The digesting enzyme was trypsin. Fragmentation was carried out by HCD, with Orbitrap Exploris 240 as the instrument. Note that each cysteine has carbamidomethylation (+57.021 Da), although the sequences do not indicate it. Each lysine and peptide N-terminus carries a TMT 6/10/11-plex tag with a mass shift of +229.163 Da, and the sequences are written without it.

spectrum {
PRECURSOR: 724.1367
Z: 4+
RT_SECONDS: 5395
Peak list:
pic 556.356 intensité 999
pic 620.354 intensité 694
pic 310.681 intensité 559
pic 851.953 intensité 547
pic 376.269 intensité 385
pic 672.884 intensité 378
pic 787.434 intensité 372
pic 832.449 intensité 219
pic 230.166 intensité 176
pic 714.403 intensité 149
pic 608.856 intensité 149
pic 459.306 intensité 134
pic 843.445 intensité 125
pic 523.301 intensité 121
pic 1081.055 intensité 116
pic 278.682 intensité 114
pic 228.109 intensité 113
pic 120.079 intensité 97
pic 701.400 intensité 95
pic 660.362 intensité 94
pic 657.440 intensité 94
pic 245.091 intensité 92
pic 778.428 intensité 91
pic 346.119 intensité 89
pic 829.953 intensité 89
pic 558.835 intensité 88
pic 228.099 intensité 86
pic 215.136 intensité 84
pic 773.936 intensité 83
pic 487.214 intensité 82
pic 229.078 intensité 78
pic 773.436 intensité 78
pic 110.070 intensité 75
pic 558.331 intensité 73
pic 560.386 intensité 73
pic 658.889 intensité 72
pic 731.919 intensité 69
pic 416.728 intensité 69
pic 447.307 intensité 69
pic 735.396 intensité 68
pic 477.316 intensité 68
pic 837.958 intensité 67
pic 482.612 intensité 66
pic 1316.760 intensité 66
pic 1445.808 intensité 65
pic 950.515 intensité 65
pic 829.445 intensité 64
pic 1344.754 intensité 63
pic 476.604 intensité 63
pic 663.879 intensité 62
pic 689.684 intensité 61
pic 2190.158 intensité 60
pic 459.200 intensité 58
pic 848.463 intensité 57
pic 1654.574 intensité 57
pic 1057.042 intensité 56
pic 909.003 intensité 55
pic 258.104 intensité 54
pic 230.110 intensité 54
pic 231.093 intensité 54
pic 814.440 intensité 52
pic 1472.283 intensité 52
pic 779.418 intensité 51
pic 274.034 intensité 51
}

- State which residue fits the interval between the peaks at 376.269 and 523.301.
  The gap is 147.032, which matches methionine (M) with oxidation, residue mass 147.035.

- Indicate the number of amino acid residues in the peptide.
  Residue count: 20.

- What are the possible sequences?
  LRLFLNETQTQEITEDIPM(ox)K, very high, 99%

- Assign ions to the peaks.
  556.36 y(3)-CH4SO
620.35 y(3)
310.68 y(3)^2
851.95 b(12)^2
376.27 y(1)
672.88 b(9)^2
787.43 b(11)^2
230.17 whole tag
714.40 b(10)-H2O^2
608.86 b(8)^2
459.31 y(2)-CH4SO
843.45 b(12)-NH3^2
523.30 y(2)
1081.06 b(16)^2
278.68 y(3)-CH4SO^2
120.08 imm(F)
245.09 internal PM(ox)
778.43 b(11)-H2O^2
346.12 internal TED
558.84 b(7)^2 iso1
215.14 internal IT
558.33 b(7)^2
1316.76 a(9)
1445.81 b(10)
950.52 b(14)-NH3^2
1344.75 b(9)
663.88 b(9)-H2O^2
459.20 internal ITED
848.46 y(5)
258.10 internal QE
230.11 internal TQ
231.09 internal ET

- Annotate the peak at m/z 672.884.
  Ion b(9)^2 is the peak at m/z 672.884: the first 9 residues (LRLFLNETQ), charge 2+.

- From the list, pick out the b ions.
  b7, b8, b9, b10, b11, b12 and b16.